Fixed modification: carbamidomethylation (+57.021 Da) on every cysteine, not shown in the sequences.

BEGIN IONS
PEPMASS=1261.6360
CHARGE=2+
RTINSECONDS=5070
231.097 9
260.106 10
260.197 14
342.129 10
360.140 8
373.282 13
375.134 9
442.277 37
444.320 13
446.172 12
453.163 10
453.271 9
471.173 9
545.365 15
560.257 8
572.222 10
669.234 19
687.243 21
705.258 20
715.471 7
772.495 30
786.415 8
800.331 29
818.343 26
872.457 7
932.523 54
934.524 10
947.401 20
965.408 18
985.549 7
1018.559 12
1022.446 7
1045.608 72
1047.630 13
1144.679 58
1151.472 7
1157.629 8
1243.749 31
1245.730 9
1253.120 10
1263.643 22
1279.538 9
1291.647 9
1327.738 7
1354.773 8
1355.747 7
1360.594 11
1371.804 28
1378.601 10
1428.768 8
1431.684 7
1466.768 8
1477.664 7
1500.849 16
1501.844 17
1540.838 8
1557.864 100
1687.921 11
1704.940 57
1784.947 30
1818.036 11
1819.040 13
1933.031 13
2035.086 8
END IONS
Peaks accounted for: y2 at 260.197; y3 at 373.282; y4 at 444.320; y5 at 545.365; y7 at 715.471; y8 at 772.495; y9 at 932.523; y10 at 1045.608; y11 at 1144.679; y12 at 1243.749; y13 at 1371.804; y14 at 1500.849; y15 at 1557.864; y16 at 1704.940; y17 at 1818.036; y18 at 1933.031; b3 at 360.140; b6 at 705.258; b7 at 818.343; b8 at 965.408; b10 at 1151.472; b11 at 1279.538; b12 at 1378.601; b13 at 1477.664; y13-NH3 at 1354.773; y15-NH3 at 1540.838; y16-NH3 at 1687.921; b3-H2O at 342.129; b4-H2O at 471.173; b5-H2O at 572.222; b6-H2O at 687.243; b7-H2O at 800.331; b8-H2O at 947.401; b12-H2O at 1360.594; a2 at 231.097; parent-NH3²⁺ at 1253.120; y14 13C at 1501.844; y17 13C at 1819.040
Top candidate: EETETDLFGEQVVLCGGLTALIK
Reliability: 99%
Mods: only the fixed ones | Calculated mass: 2521.2622 Da | Mass error: -1.9 ppm | Backbone bonds with an ion: 17 of 22 | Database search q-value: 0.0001 | Source protein: Ketol-acid reductoisomerase (NADP(+)) (ilvC, P29107) | Location: 186-208 | Observed mass: 2521.257 Da | Order not shown by the fragments: E1-T3, E4-T5, G17-L18, I22-K23

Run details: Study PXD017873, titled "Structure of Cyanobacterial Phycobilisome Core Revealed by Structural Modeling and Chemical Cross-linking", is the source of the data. Source species: Synechocystis sp. PCC 6803 substr. GT-S. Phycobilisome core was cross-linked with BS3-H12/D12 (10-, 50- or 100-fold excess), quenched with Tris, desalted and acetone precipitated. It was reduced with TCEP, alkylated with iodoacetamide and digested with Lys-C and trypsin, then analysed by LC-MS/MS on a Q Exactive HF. Sample details: treatment: BS3 chemical cross-linking. Proteolytic enzyme: trypsin. Acquired on Q Exactive HF.